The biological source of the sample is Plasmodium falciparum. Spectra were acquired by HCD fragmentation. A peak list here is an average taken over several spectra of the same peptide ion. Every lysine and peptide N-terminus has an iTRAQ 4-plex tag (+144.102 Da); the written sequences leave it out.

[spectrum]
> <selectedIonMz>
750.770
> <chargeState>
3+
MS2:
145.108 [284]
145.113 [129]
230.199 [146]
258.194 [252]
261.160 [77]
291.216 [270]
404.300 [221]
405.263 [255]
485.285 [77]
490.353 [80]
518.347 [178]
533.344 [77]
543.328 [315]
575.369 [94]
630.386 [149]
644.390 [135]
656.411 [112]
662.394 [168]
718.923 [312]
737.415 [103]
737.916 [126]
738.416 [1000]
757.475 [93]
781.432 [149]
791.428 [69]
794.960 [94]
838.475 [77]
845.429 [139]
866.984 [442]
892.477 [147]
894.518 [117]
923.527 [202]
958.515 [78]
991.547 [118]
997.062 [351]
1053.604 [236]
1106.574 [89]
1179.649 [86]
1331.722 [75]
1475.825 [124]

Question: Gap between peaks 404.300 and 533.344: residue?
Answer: With a residue mass of 129.043, glutamate (E) matches the gap of 129.044.

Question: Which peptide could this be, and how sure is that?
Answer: IFIGSIPKDVTEEELK (confidence 0.99)

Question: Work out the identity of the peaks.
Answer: 145.11 = intact tag, 230.20 = a1, 258.19 = b1, 261.16 = int(FI), 291.22 = y1, 404.30 = y2, 405.26 = b2, 485.29 = int(PKD), 490.35 = a3, 518.35 = b3, 533.34 = y3, 575.37 = b4, 630.39 = b9^2+, 644.39 = b5-H2O, 738.42 = y10^2+, 757.48 = b6-H2O, 791.43 = y5, 794.96 = b12^2+, 838.48 = y12^2+, 866.98 = y13^2+, 892.48 = y6, 923.53 = y14^2+, 991.55 = y7, 997.06 = y15^2+, 1106.57 = y8, 1475.83 = y10

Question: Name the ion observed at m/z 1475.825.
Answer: The peak at m/z 1475.825 is y10: the last 10 residues (PKDVTEEELK), charge 1+.

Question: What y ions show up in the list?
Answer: y1, y2, y3, y5, y6, y7, y8, y10, y12, y13, y14 and y15.

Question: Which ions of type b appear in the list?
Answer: b1, b2, b3, b4, b9 and b12.